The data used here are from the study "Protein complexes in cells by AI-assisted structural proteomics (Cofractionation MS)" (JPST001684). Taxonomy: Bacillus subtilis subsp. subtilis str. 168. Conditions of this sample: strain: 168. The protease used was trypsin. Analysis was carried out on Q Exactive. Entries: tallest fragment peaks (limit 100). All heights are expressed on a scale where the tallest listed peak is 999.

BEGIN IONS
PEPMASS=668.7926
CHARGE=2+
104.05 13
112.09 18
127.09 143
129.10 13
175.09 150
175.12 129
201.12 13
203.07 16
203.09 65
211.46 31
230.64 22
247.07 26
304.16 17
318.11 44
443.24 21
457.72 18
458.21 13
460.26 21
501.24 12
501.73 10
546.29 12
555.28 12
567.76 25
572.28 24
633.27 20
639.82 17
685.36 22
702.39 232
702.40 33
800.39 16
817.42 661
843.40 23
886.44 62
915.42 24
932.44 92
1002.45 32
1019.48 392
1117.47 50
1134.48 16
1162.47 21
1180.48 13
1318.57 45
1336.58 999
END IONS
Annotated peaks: 175.12: y1 +R, 304.16: y2 +E, 460.26: y3 +R, 702.39: y5 +LE, 817.42: y6 +D, 932.44: y7 +N[Deamidated], 1019.48: y8 +S, 567.76: y9^2 +D, 633.27: y10^2 +M, 203.09: b2 +AM, 318.11: b3 +D, 1162.47: b10, 443.24: y3-NH3, 572.28: y4-NH3, 685.36: y5-NH3, 800.39: y6-NH3, 915.42: y7-NH3, 457.72: y7-H2O^2, 458.21: y7-NH3^2, 1002.45: y8-NH3, 501.24: y8-H2O^2, 501.73: y8-NH3^2, 1117.47: y9-NH3, 175.09: a2, 1336.58: prec, 203.07: internal-DS, 247.07: internal-MD, 104.05: immonium M, 112.09: immonium R-NH3
Putative peptide: AMDSN[Deamidated]DLERER
How sure: almost certain
Alternative assignments: none found
Modifications: deamidation on N5
Elemental formula: C51H85N17O23S
Precursor mass error: -1.4 ppm
Intensity explained: 88%
Cleavages seen: 9 of 10
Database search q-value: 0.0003
Neutral mass: 1335.571 Da